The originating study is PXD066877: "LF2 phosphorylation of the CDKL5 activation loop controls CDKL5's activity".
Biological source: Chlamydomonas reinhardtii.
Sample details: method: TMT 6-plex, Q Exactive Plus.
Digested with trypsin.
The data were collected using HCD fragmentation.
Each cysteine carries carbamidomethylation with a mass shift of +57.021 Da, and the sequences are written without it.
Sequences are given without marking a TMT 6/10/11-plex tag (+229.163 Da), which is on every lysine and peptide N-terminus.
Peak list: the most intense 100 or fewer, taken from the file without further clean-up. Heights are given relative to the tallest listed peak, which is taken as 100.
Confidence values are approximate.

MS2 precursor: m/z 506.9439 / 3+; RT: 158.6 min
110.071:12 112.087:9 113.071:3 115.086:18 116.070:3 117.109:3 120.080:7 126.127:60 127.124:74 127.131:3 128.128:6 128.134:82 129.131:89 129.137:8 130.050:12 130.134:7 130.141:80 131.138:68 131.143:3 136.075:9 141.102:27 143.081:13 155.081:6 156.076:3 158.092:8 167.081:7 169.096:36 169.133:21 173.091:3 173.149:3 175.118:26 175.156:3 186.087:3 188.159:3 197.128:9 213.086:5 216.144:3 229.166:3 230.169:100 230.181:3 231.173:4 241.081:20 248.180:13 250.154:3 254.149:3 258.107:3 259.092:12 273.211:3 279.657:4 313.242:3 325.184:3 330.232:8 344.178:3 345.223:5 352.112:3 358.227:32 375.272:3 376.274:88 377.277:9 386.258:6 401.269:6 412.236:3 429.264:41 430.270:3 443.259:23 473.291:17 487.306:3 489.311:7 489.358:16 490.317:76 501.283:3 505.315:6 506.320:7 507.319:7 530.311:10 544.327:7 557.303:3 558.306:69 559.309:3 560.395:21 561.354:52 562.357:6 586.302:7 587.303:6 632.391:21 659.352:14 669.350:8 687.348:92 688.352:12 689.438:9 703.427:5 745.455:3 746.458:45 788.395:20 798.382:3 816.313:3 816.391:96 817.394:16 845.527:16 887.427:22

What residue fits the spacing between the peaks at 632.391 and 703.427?
The peaks are 71.036 apart, matching alanine (A) with residue mass 71.037.

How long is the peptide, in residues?
Residue count: 10.

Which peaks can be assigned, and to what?
y1 +K (376.274) | y2 +N (490.317) | y3 +A (561.354) | y4 +A (632.391) | y5 +A (703.427) | b1 +Q (358.227) | b2 +A (429.264) | b3 +E (558.306) | b4 +E (687.348) | b5 +E (816.391) | b6 +A (887.427) | y2-17 (473.291) | y3-17 (544.327) | b2-17 (412.236) | b5-18 (798.382) | a1 (330.232) | a2 (401.269) | a3 (530.311) | a4 (659.352) | a5 (788.395) | int. AA-28 (115.086) | int. AA (143.081) | int. AN-28 (158.092) | int. AN (186.087) | int. EE-18 (241.081) | int. EE (259.092) | cleaved tag (230.169) | tag reporter (126.127) | tag reporter (127.124) | tag reporter (127.131) | tag reporter (128.128) | tag reporter (128.134) | tag reporter (129.131) | tag reporter (129.137) | tag reporter (130.134) | tag reporter (130.141) | tag reporter (131.138) | tag reporter (131.143) | cleaved tag isotope (231.173) | y1 isotope (377.277) | b2 isotope (430.270) | b3 isotope (559.309) | y3 isotope (562.357) | b4 isotope (688.352) | b5 isotope (817.394)

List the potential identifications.
QAEEEAAANK, 0.99

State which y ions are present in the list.
y1, y2, y3, y4 and y5.

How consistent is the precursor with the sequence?
The m/z calculates to 506.9437, so the error is +0.5 ppm.

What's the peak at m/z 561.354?
That's y3 at m/z 561.354, in other words the last 3 residues (ANK), charge 1+.